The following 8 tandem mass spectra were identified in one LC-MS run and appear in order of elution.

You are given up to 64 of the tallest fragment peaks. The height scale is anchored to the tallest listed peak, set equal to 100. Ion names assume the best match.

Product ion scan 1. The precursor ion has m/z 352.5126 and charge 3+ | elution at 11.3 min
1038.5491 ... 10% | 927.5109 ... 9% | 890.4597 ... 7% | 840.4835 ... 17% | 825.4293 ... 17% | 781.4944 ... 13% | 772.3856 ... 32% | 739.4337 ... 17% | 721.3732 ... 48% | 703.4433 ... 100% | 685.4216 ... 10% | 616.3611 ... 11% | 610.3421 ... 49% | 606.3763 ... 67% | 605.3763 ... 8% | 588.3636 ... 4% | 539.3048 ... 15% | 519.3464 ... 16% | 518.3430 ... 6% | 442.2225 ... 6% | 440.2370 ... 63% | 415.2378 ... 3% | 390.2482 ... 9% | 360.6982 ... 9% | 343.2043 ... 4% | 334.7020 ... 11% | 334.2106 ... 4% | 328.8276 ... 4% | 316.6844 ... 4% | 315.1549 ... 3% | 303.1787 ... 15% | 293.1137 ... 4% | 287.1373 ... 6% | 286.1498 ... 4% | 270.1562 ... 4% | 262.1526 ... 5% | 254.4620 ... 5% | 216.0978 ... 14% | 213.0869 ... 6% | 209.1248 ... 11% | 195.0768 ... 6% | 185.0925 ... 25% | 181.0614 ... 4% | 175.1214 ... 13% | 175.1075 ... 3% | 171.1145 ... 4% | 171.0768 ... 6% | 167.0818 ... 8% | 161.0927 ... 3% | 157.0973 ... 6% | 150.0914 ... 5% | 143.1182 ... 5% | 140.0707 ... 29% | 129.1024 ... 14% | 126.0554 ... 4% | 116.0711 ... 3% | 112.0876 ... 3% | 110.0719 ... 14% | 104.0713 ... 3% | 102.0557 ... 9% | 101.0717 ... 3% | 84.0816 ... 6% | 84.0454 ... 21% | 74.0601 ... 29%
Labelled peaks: 175.1214 [y_1 +R], 303.1787 [y_2 +Q], 440.2370 [y_3 +H], 539.3048 [y_4 +V], 270.1562 [y_4^2+], 610.3421 [y_5 +A], 825.4293 [y_7 +SQ], 286.1498 [y_2-NH3], 721.3732 [y_6-NH3], 213.0869 [b_2-H2O], 102.0557 [a_1], 287.1373 [internal SQA], 74.0601 [imm. T], 84.0454 [imm. E-H2O], 101.0717 [imm. Q], 110.0719 [imm. H], 112.0876 [imm. R-NH3]
Candidate sequences: {"ETSQAVHQR": 0.99}
PTMs: none
Elemental formula: C42H70N16O16
Bonds covered: 6 of 8

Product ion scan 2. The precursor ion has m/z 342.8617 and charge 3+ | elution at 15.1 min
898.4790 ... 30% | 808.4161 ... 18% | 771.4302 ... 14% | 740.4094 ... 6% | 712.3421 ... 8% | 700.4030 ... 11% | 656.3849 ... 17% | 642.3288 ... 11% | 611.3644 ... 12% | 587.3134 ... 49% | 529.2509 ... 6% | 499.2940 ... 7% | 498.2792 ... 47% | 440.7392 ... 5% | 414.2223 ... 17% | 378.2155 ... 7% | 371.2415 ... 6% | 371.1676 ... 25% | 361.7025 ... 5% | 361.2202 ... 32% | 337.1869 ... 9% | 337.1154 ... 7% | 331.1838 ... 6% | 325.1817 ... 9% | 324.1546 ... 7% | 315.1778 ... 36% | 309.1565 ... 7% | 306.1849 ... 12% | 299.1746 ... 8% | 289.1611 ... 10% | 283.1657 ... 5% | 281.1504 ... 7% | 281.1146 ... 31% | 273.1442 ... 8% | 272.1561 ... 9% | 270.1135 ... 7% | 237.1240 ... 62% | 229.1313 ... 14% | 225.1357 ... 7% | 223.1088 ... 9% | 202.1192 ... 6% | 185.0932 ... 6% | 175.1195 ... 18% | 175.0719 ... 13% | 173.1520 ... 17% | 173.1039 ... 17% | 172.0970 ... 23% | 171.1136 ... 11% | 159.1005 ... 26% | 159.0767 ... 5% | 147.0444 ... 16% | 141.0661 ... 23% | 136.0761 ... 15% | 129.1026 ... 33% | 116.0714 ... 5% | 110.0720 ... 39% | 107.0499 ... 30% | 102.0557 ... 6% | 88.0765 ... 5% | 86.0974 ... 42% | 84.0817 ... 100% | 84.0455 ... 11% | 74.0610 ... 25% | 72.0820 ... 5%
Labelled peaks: 175.1195 [y_1 +R], 361.2202 [y_3 +SV], 498.2792 [y_4 +H], 611.3644 [y_5 +L], 306.1849 [y_5^2+], 740.4094 [y_6 +E], 414.2223 [y_7^2+ +S], 898.4790 [y_8 +A], 361.7025 [y_6-H2O^2+], 440.7392 [y_8-H2O^2+], 337.1869 [precursor-NH3^3+], 72.0820 [imm. V], 84.0455 [imm. E-H2O], 84.0817 [imm. K-NH3], 86.0974 [imm. L/I], 102.0557 [imm. E], 110.0720 [imm. H]
Candidate sequences: {"KASELHSVR": 0.99}
PTMs: none
Elemental formula: C43H75N15O14
Bonds covered: 7 of 8

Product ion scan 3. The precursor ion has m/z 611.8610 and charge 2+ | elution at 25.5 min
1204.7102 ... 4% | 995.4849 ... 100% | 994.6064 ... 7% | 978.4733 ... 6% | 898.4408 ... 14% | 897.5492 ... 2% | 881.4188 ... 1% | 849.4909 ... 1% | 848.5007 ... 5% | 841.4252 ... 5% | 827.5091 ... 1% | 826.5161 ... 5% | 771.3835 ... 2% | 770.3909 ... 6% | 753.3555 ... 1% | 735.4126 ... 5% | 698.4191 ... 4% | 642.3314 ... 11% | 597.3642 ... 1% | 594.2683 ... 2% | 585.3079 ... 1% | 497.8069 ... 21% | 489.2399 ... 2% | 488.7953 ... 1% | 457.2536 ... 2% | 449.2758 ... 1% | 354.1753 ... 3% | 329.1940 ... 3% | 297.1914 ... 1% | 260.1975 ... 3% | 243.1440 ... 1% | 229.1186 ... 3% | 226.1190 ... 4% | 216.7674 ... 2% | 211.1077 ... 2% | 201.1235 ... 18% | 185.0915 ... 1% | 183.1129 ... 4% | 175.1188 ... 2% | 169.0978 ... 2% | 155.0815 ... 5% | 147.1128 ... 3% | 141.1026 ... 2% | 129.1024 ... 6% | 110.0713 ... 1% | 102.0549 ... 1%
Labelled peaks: 147.1128 [y_1 +K], 260.1975 [y_2 +L], 698.4191 [y_6], 826.5161 [y_7 +K], 897.5492 [y_8 +A], 449.2758 [y_8^2+], 994.6064 [y_9 +P], 497.8069 [y_9^2+], 229.1186 [b_2 +EV], 129.1024 [y_1-H2O], 488.7953 [y_9-H2O^2+], 211.1077 [b_2-H2O], 102.0549 [a_1], 201.1235 [a_2], 297.1914 [internal PAK], 110.0713 [imm. H]
Candidate sequences: {"EVPAKTTHVLK": 0.99}
PTMs: none
Elemental formula: C55H95N15O16
Bonds covered: 6 of 10

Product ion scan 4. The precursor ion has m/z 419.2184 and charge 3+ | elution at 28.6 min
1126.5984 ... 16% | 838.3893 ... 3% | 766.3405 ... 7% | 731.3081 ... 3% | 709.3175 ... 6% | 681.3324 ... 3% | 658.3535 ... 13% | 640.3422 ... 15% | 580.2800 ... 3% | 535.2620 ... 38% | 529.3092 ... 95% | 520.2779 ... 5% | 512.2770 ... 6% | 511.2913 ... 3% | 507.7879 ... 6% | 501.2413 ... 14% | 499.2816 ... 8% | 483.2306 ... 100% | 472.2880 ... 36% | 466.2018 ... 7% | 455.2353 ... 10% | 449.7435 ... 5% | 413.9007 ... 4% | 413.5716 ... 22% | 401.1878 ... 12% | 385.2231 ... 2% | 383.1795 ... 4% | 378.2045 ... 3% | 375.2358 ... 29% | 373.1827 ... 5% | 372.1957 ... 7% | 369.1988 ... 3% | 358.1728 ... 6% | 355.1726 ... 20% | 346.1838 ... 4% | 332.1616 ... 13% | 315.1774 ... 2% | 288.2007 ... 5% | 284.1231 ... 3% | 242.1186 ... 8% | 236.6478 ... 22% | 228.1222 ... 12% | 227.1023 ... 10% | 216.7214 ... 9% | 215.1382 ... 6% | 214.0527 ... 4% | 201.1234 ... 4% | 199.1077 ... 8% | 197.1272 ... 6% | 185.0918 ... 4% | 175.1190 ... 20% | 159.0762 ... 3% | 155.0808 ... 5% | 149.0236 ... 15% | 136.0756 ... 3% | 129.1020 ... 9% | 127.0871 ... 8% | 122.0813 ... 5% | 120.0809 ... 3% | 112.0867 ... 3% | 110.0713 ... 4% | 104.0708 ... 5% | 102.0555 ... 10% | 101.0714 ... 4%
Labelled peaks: 175.1190 [y_1 +R], 288.2007 [y_2 +L], 375.2358 [y_3 +S], 472.2880 [y_4 +P], 236.6478 [y_4^2+], 529.3092 [y_5 +G], 658.3535 [y_6 +E], 378.2045 [y_7^2+ +P], 1126.5984 [y_10 +SRQ], 373.1827 [b_3 +ESR], 501.2413 [b_4 +Q], 512.2770 [y_5-NH3], 640.3422 [y_6-H2O], 369.1988 [y_7-H2O^2+], 355.1726 [b_3-H2O], 483.2306 [b_4-H2O], 242.1186 [b_4-H2O^2+], 580.2800 [b_5-H2O], 766.3405 [b_7-H2O], 102.0555 [a_1], 127.0871 [internal GP-CO], 155.0808 [internal GP], 185.0918 [internal PS], 199.1077 [internal PE-CO], 201.1234 [internal SL], 227.1023 [internal PE], 284.1231 [internal PEG], 101.0714 [imm. Q], 112.0867 [imm. R-NH3]
Candidate sequences: {"ESRQPEGPSLR": 0.99}
PTMs: none
Elemental formula: C51H86N18O19
Bonds covered: 9 of 10

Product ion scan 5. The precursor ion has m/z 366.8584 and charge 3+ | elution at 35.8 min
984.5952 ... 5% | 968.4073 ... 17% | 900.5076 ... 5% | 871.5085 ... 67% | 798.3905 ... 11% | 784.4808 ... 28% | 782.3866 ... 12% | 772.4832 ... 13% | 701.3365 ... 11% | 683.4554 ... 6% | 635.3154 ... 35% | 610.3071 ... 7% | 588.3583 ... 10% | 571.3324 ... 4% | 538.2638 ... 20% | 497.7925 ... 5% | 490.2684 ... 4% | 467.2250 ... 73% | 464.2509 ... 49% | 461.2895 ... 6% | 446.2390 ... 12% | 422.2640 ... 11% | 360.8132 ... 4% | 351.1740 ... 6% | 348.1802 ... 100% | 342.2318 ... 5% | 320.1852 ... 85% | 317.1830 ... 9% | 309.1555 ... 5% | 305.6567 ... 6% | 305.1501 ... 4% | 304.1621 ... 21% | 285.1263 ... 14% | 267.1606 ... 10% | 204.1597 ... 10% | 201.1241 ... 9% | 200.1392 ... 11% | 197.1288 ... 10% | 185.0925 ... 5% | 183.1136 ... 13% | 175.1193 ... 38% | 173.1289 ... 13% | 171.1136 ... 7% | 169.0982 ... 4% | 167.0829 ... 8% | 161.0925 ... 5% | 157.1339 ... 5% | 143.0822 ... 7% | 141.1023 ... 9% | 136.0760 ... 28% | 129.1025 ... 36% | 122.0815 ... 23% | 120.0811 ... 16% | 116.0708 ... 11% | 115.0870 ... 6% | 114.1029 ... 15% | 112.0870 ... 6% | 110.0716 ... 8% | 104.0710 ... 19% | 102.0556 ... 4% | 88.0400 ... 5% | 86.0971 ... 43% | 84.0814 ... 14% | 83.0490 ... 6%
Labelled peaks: 175.1193 [y_1 +R], 304.1621 [y_2 +E], 467.2250 [y_3 +Y], 538.2638 [y_4 +A], 635.3154 [y_5 +P], 782.3866 [y_6 +F], 317.1830 [b_3 +STK], 464.2509 [b_4 +F], 309.1555 [y_5-H2O^2+], 446.2390 [b_4-H2O], 161.0925 [a_2], 84.0814 [imm. K-NH3], 102.0556 [imm. E], 112.0870 [imm. R-NH3], 120.0811 [imm. F], 136.0760 [imm. Y]
Candidate sequences: {"STKFPAYER": 0.99}
PTMs: none
Elemental formula: C50H75N13O15
Bonds covered: 6 of 8

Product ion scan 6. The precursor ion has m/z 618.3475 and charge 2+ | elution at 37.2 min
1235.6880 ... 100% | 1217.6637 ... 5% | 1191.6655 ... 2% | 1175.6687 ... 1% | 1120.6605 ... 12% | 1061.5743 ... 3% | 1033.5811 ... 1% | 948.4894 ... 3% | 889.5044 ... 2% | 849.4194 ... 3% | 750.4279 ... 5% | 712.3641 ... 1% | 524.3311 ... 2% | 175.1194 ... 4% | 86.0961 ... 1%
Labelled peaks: 175.1194 [y_1 +R], 524.3311 [y_4 +HVL], 750.4279 [y_6 +PE], 1120.6605 [y_9 +TIR], 712.3641 [b_6], 849.4194 [b_7 +H], 948.4894 [b_8 +V], 1061.5743 [b_9 +L], 889.5044 [y_7-NH3], 1033.5811 [a_9], 1235.6880 [precursor], 86.0961 [imm. L/I]
Candidate sequences: {"DTIRPEHVLR": 0.99}
PTMs: none
Elemental formula: C53H90N18O16
Bonds covered: 6 of 9

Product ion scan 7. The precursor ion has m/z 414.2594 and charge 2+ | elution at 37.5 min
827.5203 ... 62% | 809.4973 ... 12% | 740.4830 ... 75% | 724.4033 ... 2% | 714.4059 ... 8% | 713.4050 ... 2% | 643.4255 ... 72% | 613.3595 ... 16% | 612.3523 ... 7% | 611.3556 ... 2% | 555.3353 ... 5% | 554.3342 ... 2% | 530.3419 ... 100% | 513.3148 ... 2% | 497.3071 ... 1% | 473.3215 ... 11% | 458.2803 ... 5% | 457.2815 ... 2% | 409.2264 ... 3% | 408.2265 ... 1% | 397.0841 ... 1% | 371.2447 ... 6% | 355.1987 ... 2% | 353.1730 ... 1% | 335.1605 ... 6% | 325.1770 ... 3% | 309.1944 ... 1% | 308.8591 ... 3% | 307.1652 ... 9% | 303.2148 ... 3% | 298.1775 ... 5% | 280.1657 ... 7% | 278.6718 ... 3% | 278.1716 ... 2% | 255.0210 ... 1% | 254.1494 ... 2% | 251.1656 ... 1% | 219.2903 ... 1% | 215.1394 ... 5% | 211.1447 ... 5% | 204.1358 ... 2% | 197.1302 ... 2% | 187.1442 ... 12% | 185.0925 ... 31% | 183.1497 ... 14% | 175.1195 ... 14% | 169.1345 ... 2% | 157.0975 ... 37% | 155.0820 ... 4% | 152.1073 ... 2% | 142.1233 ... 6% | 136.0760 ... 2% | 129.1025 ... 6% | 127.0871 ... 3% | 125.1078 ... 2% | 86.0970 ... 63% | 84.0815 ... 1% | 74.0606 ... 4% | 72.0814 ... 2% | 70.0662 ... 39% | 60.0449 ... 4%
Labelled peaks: 175.1195 [y_1 +R], 303.2148 [y_2 +K], 473.3215 [y_4 +GI], 530.3419 [y_5 +G], 643.4255 [y_6 +L], 740.4830 [y_7 +P], 185.0925 [b_2 +SP], 298.1775 [b_3 +L], 355.1987 [b_4 +G], 513.3148 [y_5-NH3], 280.1657 [b_3-H2O], 60.0449 [a_1], 157.0975 [a_2], 183.1497 [internal PL-CO], 211.1447 [internal PL], 70.0662 [imm. P], 84.0815 [imm. K-NH3], 86.0970 [imm. L/I]
Candidate sequences: {"SPLGGIKR": 0.99}
PTMs: none
Elemental formula: C36H66N12O10
Bonds covered: 6 of 7

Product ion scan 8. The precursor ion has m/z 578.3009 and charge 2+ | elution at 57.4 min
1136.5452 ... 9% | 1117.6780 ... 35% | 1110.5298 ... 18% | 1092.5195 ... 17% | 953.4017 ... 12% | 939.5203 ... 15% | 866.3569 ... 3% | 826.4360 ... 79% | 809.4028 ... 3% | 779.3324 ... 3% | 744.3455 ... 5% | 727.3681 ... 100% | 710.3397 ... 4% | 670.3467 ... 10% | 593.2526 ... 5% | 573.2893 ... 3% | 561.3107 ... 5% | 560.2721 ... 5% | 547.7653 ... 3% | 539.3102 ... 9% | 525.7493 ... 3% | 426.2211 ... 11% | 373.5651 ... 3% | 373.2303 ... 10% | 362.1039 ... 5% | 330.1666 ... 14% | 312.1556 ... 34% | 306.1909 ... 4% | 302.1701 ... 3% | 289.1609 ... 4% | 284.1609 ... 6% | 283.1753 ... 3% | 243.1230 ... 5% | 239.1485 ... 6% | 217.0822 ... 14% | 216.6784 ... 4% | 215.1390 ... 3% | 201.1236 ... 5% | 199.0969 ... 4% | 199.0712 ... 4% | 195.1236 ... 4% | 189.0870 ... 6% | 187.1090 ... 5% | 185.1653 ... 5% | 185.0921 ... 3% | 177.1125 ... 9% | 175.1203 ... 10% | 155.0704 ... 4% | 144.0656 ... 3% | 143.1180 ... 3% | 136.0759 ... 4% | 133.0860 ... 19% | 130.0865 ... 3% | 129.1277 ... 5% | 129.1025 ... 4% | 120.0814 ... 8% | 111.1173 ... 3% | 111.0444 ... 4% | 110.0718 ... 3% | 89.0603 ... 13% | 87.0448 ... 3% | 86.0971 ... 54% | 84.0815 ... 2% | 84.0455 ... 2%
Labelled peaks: 175.1203 [y_1 +R], 289.1609 [y_2 +N], 426.2211 [y_3 +H], 539.3102 [y_4 +L], 670.3467 [y_5 +M], 727.3681 [y_6 +G], 826.4360 [y_7 +V], 939.5203 [y_8 +I], 217.0822 [b_2 +DT], 330.1666 [b_3 +I], 710.3397 [y_6-NH3], 809.4028 [y_7-NH3], 199.0712 [b_2-H2O], 312.1556 [b_3-H2O], 189.0870 [a_2], 302.1701 [a_3], 215.1390 [internal TI], 86.0971 [imm. L/I], 110.0718 [imm. H]
Candidate sequences: {"DTIVGMLHNR": 0.99}
PTMs: none
Elemental formula: C48H82N16O15S
Bonds covered: 8 of 9

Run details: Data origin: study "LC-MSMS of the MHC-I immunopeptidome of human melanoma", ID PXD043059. The sample under study is from Homo sapiens. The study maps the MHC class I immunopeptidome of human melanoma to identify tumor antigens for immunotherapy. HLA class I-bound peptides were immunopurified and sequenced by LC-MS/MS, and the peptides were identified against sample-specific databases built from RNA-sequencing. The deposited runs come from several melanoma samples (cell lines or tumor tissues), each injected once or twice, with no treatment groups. Conditions of this sample: extract: MHC class I immunoprecipitated peptides. Protease digestion: not performed. Spectra from orbitrap.